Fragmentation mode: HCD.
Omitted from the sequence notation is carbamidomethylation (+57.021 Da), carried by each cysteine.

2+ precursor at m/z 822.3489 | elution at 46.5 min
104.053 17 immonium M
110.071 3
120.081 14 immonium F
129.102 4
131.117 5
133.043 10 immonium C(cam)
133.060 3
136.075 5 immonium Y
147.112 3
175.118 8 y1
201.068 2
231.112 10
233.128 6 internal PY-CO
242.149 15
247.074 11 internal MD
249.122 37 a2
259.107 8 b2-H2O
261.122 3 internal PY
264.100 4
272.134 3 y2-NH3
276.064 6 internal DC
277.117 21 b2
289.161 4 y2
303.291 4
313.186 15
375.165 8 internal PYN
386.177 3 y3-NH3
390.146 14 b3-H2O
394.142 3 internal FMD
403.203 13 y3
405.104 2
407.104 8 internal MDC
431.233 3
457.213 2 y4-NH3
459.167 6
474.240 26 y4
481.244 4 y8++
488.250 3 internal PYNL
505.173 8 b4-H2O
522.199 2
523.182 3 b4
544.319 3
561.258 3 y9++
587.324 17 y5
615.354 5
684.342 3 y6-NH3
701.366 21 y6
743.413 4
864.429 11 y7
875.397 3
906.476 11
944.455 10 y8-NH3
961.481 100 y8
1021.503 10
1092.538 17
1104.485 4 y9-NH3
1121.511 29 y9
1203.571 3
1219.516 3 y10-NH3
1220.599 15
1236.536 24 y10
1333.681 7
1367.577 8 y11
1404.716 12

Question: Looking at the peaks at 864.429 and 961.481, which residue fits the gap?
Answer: The difference is 97.052, which corresponds to proline (P), residue mass 97.053.

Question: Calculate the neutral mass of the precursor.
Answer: The m/z less the proton mass (1.00728), all multiplied by 2, is 1642.683 Da.

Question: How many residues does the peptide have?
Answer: 13 residues.

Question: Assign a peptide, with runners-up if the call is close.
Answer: EFMDCPYNLANNR
Conf.: secure